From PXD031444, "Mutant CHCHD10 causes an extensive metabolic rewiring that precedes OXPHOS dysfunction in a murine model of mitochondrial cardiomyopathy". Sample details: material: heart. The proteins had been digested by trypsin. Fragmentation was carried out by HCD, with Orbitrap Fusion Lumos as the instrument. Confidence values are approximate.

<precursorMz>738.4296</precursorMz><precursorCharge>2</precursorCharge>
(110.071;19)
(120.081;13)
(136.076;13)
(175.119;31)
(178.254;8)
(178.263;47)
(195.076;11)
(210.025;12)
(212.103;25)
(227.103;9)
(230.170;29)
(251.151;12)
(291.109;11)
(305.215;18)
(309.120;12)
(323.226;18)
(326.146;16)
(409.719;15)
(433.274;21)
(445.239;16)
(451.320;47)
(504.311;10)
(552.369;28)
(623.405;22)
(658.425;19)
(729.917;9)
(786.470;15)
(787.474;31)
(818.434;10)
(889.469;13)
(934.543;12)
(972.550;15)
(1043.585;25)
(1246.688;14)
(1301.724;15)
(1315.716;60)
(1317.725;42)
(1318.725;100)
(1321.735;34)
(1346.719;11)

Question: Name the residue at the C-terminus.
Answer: Arginine (R)

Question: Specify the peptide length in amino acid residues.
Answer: Residue count: 11.

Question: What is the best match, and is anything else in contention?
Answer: [TMTpro]-QAGQEALSVLR
Certainty: high

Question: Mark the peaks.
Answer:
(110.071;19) [none]
(120.081;13) [none]
(136.076;13) [none]
(175.119;31) [y1]
(178.254;8) [none]
(178.263;47) [none]
(195.076;11) [none]
(210.025;12) [none]
(212.103;25) [none]
(227.103;9) [none]
(230.170;29) [none]
(251.151;12) [none]
(291.109;11) [none]
(305.215;18) [tag ion]
(309.120;12) [none]
(323.226;18) [none]
(326.146;16) [none]
(409.719;15) [none]
(433.274;21) [b1]
(445.239;16) [none]
(451.320;47) [none]
(504.311;10) [b2]
(552.369;28) [none]
(623.405;22) [none]
(658.425;19) [y6]
(729.917;9) [precursor-NH3^2+]
(786.470;15) [none]
(787.474;31) [y7]
(818.434;10) [b5]
(889.469;13) [b6]
(934.543;12) [none]
(972.550;15) [y9]
(1043.585;25) [y10]
(1246.688;14) [none]
(1301.724;15) [none]
(1315.716;60) [none]
(1317.725;42) [none]
(1318.725;100) [none]
(1321.735;34) [none]
(1346.719;11) [none]

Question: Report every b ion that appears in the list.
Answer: b1, b2, b5 and b6.

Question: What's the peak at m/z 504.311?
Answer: The peak at m/z 504.311 belongs to b2, i.e. the first 2 residues (QA), charge 1+.